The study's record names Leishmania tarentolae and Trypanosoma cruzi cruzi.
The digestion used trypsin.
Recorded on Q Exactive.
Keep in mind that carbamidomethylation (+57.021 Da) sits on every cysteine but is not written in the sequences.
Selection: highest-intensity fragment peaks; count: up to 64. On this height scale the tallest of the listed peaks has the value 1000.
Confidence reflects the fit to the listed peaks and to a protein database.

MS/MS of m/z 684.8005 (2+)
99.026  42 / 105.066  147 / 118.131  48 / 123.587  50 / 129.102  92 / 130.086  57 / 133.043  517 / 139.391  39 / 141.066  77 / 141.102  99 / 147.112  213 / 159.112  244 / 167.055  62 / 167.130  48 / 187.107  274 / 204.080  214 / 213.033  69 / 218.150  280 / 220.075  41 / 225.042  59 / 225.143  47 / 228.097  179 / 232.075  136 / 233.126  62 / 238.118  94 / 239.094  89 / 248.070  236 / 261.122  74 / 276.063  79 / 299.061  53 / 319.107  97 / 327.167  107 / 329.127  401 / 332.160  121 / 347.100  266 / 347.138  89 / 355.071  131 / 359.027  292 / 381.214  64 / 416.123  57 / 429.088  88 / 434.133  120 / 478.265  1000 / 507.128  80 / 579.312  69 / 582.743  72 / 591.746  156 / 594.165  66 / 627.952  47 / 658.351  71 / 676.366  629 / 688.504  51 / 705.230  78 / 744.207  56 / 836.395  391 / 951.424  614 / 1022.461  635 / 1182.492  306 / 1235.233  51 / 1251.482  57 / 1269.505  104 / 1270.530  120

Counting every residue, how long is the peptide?
The peptide is 12 residues long.

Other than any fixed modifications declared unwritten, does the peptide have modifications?
Nope.

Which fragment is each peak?
147.112: y1; 218.150: y2; 381.214: y3; 478.265: y4; 579.312: y5; 676.366: y6; 836.395: y7; 951.424: y8; 1022.461: y9; 1182.492: y10; 591.746: y10++; 187.107: b2; 347.138: b3; 129.102: y1-H2O; 130.086: y1-NH3; 658.351: y6-H2O; 582.743: y10-H2O++; 329.127: b3-H2O; 159.112: a2; 204.080: int(CA-CO); 220.075: int(SC-CO); 232.075: int(CA); 233.126: int(PY-CO); 248.070: int(SC); 261.122: int(PY); 276.063: int(DC); 319.107: int(SCA); 332.160: int(PYA); 347.100: int(CAD); 434.133: int(SCAD); 507.128: int(CADC); 133.043: Imm-C(cam)

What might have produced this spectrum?
1. VSCADCPTPYAK (99%)

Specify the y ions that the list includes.
y1, y2, y3, y4, y5, y6, y7, y8, y9 and y10.

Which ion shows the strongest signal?
At m/z 478.265 the ion is y4, which denotes the last 4 residues (PYAK), charge 1+.

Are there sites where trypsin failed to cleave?
Zero.

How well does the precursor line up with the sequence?
Calculated m/z 684.7998 implies an error of +1.1 ppm.